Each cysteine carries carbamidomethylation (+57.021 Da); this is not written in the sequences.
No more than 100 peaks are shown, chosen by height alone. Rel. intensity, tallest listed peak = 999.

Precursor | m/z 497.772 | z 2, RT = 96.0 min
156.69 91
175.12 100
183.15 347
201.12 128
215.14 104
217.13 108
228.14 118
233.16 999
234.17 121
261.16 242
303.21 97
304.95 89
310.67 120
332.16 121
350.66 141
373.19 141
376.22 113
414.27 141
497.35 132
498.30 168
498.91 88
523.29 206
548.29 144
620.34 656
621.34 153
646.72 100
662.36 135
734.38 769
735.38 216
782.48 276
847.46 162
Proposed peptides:
  FLNPFQTK	99%
Theoretical neutral mass: 993.5284 Da
Explained intensity: 62%
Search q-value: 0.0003
Protein match: Uncharacterized protein aq_209 (aq_209, O66585)
Residues: 174-181
Taxon: Aquifex aeolicus
Residues the ladder does not order: Q6-K8
Peak annotations:
m/z 376.22: y3
m/z 523.29: y4
m/z 620.34: y5
m/z 310.67: y5²⁺
m/z 734.38: y6
m/z 847.46: y7
m/z 261.16: b2
m/z 233.16: a2
m/z 228.14: int LN
m/z 373.19: int PFQ
m/z 234.17: a2 M+1
m/z 621.34: y5 M+1
m/z 735.38: y6 M+1

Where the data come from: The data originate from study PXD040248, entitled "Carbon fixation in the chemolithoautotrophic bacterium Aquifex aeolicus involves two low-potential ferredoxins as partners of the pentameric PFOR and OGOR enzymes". Source species: Aquifex aeolicus. The sample: strain: VF5; material: cells; medium: SME mineral medium with H2/CO2 and thiosulfate; time: late exponential phase; extract: soluble fraction. The protein sample was treated with trypsin for digestion. The fragmentation method was HCD, and the measurements were made on Q Exactive.